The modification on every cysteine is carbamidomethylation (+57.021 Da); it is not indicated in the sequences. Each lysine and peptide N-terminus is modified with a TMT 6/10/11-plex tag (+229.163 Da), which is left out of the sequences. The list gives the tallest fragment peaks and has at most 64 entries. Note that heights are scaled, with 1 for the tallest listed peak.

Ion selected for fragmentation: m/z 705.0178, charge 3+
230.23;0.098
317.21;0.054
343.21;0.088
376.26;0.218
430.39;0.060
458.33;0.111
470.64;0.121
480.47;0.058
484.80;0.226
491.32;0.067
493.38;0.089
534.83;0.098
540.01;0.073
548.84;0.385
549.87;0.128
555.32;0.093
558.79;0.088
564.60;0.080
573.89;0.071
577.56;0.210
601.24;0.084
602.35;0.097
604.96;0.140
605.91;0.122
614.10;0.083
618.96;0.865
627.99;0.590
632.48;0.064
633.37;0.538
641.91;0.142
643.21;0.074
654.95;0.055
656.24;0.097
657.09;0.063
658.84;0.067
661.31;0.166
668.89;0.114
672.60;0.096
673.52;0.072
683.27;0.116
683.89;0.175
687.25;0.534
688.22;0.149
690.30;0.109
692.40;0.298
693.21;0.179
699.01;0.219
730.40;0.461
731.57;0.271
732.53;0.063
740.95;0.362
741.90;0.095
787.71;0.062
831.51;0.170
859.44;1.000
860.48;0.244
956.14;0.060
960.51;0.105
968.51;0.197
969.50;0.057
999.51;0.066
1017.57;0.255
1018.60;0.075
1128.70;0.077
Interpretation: GSSGPDTHQGTPEPCK
Confidence in the match: confident
Monoisotopic mass: 2112.0312 Da | Error: +0.2 ppm | Cleavages seen: 8 of 15 | Source protein: Kinesin-like protein KIF26A (KIF26A, Q9ULI4) | Residues: 901-916 | Species: Homo sapiens | Neutral mass: 2112.032 Da | Order not shown by the fragments: G1-D6, P12-E13, P14-C15
Annotation: 376.26 y1 | 633.37 y3 | 317.21 y3(2+) | 859.44 y5 | 430.39 y5(2+) | 960.51 y6 | 1017.57 y7 | 641.91 y9(2+) | 692.40 y10(2+) | 730.40 b6 | 831.51 b7 | 968.51 b8 | 484.80 b8(2+) | 548.84 b9(2+) | 577.56 b10(2+) | 627.99 b11(2+) | 740.95 b13(2+) | 999.51 y7-H2O | 540.01 b9-H2O(2+) | 618.96 b11-H2O(2+) | 699.01 p-H2O(3+) | 731.57 b6 iso1 | 860.48 y5 iso1 | 969.50 b8 iso1 | 1018.60 y7 iso1

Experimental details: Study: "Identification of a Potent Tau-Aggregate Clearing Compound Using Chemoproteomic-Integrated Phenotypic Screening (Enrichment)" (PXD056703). The sample was taken from Homo sapiens. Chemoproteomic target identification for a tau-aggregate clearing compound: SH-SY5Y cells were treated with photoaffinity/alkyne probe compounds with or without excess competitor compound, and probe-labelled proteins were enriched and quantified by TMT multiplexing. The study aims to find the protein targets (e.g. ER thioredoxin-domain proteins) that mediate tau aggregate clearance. Conditions of this sample: strain: SH-SY5Y; material: cell lysate; extract: streptavidin enrichment of probe-labelled proteins. Digest: trypsin. Fragmentation by CID; spectra measured on Orbitrap Fusion Lumos. Expect fragment mass errors of up to 0.5 m/z.